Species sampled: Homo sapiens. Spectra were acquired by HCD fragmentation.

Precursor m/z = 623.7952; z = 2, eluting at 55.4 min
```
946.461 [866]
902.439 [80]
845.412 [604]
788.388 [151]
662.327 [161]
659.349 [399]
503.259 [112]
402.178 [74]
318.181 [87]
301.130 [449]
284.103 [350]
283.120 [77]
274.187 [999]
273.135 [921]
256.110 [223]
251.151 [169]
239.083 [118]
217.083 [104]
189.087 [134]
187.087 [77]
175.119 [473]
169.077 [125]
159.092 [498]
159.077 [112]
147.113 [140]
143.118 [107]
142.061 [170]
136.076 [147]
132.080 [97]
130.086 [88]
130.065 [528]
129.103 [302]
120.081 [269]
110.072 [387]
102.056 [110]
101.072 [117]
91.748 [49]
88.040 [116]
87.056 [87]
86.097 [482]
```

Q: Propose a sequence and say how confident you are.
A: NWTGEGVNDVR
P(correct): 99%
Not ruled out: none

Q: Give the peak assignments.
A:
87.06 → a1
88.04 → imm. D
102.06 → imm. E
159.08 → int(TG)
159.09 → imm. W
175.12 → y1
273.14 → a2
274.19 → y2
283.12 → b2-H2O
284.10 → b2-NH3
301.13 → b2
402.18 → b3
503.26 → y4
659.35 → y6
788.39 → y7
845.41 → y8
946.46 → y9

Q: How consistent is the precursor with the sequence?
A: theoretical_mz=623.7942; error=+1.6 ppm.

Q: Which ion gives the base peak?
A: That's y2 at m/z 274.187, in other words the last 2 residues (VR), charge 1+.

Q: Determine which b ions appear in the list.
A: b2 and b3.

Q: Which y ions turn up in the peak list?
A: y1, y2, y4, y6, y7, y8 and y9.